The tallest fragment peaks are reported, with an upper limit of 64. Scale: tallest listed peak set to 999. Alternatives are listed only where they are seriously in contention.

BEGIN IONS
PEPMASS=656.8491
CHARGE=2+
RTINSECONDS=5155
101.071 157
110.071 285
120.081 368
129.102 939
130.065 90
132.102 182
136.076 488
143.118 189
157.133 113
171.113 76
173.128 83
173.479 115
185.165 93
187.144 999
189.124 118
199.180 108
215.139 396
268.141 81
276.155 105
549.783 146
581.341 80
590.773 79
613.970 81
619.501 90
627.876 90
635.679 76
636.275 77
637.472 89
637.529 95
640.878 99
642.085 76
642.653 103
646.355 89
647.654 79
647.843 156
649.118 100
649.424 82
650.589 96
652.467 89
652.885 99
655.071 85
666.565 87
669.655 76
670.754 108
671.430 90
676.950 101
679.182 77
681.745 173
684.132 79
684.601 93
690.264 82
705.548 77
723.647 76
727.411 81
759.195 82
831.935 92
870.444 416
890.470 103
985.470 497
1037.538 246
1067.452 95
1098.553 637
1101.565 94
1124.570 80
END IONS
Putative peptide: TLLDQRYFSGL
Estimated confidence: 0.99
Modified residues: none; Calculated monoisotopic mass: 1311.6823 Da; Intensity explained: 50%; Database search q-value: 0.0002; Protein: Endonuclease 8-like 2 (NEIL2, Q969S2); Residues: 219-229; Species: Homo sapiens; Order not fixed by the main ion series: T1-L2, Q5-R6
Identified fragments: 101.071 imm(Q), 120.081 imm(F), 132.102 y1, 136.076 imm(Y), 171.113 y2-H2O, 187.144 a2, 189.124 y2, 215.139 b2, 276.155 y3, 549.783 y9 2+, 647.843 parent-H2O 2+, 727.411 b6, 870.444 y7, 890.470 b7, 985.470 y8, 1037.538 b8, 1098.553 y9, 1124.570 b9

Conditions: Organism of origin: Homo sapiens. Sample conditions: run type: fraction series; strain: SK-N-MC expressing HLA-A*02:01; material: cells; health: Ewing sarcoma; treatment: interferon gamma; dose: 100 IU/mL; time: 24 h; extract: HLA class I peptides (bb7.2 immunoprecipitation); fraction: 9. No protease was used to prepare these peptides. MS/MS on Orbitrap Fusion, fragmentation by HCD.